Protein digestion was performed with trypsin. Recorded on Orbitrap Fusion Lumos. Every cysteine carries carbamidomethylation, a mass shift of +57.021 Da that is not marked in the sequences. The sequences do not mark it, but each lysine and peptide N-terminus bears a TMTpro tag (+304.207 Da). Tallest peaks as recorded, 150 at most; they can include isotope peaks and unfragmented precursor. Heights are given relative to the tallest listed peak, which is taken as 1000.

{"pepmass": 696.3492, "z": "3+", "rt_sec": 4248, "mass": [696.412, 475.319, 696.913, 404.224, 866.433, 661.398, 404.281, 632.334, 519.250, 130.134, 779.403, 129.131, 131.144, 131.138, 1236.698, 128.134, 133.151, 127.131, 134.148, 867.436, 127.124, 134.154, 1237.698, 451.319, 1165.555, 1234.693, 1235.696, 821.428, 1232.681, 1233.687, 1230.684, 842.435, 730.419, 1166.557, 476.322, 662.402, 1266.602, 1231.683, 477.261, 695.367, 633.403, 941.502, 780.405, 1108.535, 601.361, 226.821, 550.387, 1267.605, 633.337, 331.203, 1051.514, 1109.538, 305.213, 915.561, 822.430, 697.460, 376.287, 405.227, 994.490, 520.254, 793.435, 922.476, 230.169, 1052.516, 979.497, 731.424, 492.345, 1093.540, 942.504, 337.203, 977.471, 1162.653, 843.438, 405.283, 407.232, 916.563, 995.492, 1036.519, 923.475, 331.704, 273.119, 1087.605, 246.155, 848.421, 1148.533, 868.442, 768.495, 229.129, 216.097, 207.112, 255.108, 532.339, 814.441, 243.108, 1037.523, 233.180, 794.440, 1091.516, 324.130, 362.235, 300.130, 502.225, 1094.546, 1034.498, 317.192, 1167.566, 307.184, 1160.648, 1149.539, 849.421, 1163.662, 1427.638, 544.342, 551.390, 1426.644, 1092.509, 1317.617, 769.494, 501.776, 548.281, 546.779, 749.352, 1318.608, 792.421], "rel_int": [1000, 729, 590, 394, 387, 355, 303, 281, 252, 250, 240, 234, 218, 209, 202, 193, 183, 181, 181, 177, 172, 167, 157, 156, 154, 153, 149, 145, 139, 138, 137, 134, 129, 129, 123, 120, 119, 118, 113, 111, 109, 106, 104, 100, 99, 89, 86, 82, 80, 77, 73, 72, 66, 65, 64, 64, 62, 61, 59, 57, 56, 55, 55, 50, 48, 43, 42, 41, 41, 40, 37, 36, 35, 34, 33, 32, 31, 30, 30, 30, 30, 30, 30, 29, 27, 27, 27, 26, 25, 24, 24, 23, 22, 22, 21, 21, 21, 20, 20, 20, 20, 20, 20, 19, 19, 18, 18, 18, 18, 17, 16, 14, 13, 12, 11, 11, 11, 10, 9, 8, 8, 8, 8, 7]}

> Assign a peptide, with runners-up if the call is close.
{"VAWCTGGGQSFIDSAAR": "99%"}

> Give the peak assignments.
246.16 (y2); 317.19 (y3); 404.22 (y4); 519.25 (y5); 632.33 (y6); 779.40 (y7); 866.43 (y8); 994.49 (y9); 1051.51 (y10); 1108.54 (y11); 1165.56 (y12); 1266.60 (y13); 1426.64 (y14); 404.28 (b1); 475.32 (b2); 661.40 (b3); 821.43 (b4); 922.48 (b5); 979.50 (b6); 1036.52 (b7); 1093.54 (b8); 229.13 (y2-NH3); 502.23 (y5-NH3); 848.42 (y8-H2O); 977.47 (y9-NH3); 1091.52 (y11-NH3); 1148.53 (y12-NH3); 376.29 (a1); 633.40 (a3); 793.44 (a4); 216.10 (internal-QS); 243.11 (internal-GGQ); 255.11 (internal-GQS-H2O); 273.12 (internal-GQS); 300.13 (internal-GGGQ); 305.21 (tag ion); 127.12 (reporter); 127.13 (reporter); 128.13 (reporter); 129.13 (reporter); 130.13 (reporter); 131.14 (reporter); 131.14 (reporter); 133.15 (reporter); 134.15 (reporter); 134.15 (reporter); 405.23 (y4+i); 405.28 (b1+i); 476.32 (b2+i); 520.25 (y5+i); 633.34 (y6+i); 662.40 (b3+i); 780.41 (y7+i); 794.44 (a4+i); 822.43 (b4+i); 849.42 (y8-H2O+i); 867.44 (y8+i); 868.44 (y8+2i); 923.48 (b5+i); 995.49 (y9+i); 1037.52 (b7+i); 1052.52 (y10+i); 1094.55 (b8+i); 1109.54 (y11+i); 1149.54 (y12-NH3+i); 1166.56 (y12+i); 1167.57 (y12+2i); 1267.61 (y13+i); 1427.64 (y14+i)

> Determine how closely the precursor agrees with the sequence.
The theoretical m/z is 696.3482, which gives an error of +1.5 ppm.

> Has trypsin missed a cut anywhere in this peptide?
It has none.

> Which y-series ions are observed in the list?
y2, y3, y4, y5, y6, y7, y8, y9, y10, y11, y12, y13 and y14.

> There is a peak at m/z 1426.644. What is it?
Ion: y14. m/z: 1426.644. Corresponds to the last 14 residues (CTGGGQSFIDSAAR), charge 1+.